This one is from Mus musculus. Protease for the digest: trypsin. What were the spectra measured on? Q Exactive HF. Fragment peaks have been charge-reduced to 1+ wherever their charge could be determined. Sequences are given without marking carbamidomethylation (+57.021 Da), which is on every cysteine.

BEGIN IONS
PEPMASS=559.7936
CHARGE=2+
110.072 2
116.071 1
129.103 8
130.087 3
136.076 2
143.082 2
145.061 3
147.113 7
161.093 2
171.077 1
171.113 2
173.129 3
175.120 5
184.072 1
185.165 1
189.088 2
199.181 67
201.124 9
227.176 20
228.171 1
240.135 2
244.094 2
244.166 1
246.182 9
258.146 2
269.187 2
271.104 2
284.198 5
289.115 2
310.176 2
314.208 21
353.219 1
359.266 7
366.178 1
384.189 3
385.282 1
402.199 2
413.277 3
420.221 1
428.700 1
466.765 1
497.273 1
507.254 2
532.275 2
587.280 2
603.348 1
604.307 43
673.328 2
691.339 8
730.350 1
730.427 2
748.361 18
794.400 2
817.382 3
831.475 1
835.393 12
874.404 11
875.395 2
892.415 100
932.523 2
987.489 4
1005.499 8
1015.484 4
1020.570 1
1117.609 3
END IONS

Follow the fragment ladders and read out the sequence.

Precursor m/z 559.7936 at 2+ works out to 1117.573 Da neutral mass.

For the y series, read from the C-terminus and start from water plus a proton (19.018):
y1 175.120: +156.102 = R
y 420.221: +245.101 = a gap consistent with M + N
y 507.254: +87.033 = S
y 604.307: +97.053 = P
y 691.339: +87.032 = S
y 748.361: +57.022 = G
y 835.393: +87.032 = S
y 892.415: +57.022 = G
y 1005.499: +113.084 = L/I
The whole peptide (MH+) lies 113.08 above the last y ion, matching L/I

b series, N-terminal residue first, counted from a proton (1.007):
b2 227.176: +226.169 = maybe L/I + L/I
b3 284.198: +57.022 = G

Together the steps give LLGSGSPS[245.101]R, with each open stretch written as its mass. Any L could be I.

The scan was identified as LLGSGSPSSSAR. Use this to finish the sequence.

Gap 245.101 -> SSA (245.101)
The whole peptide comes to 1117.573 Da, against 1117.573 measured.

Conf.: high
Matched peaks: y10 (892.42), a2 (199.18), y6 (604.31), b2 (227.18), y8 (748.36), y9 (835.39), y10-H2O (874.40), y7 (691.34), y11 (1005.50), b3 (284.20), y1 (175.12), y11-H2O (987.49), y9-H2O (817.38), internal-GS (145.06), internal-LG (171.11), y7-H2O (673.33), y5 (507.25), internal-GSGS (289.12), internal-LGS (258.15), internal-LGS-H2O (240.14), y10-NH3 (875.40), y6-NH3 (587.28), y4 (420.22), b6-H2O (497.27), b4-H2O (353.22), y8-H2O (730.35)